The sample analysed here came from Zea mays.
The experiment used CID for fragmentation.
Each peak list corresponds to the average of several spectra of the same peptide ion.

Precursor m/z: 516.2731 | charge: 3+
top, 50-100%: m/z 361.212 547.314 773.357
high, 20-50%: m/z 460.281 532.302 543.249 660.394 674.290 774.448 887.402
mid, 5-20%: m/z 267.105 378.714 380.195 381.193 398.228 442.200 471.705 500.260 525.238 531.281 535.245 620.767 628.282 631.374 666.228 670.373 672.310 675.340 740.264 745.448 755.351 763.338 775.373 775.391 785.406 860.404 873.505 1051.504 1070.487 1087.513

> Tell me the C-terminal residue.
The residue is arginine (R).

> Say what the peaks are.
361.21 y3 +VSR | 460.28 y4 +V | 547.31 y5 +S | 660.39 y6 +L | 774.45 y7 +N | 873.51 y8 +V | 267.11 b2 +EH | 380.20 b3 +L | 543.25 b4 +Y | 674.29 b5 +M | 773.36 b6 +V | 887.40 b7 +N | 1087.51 b9 +LS | 378.71 y7-H2O²⁺ | 525.24 b4-H2O | 755.35 b6-H2O | 1070.49 b9-NH3 | 535.25 b9-H2O²⁺

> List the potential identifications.
1. EHLYMVNLSVVSR: 0.99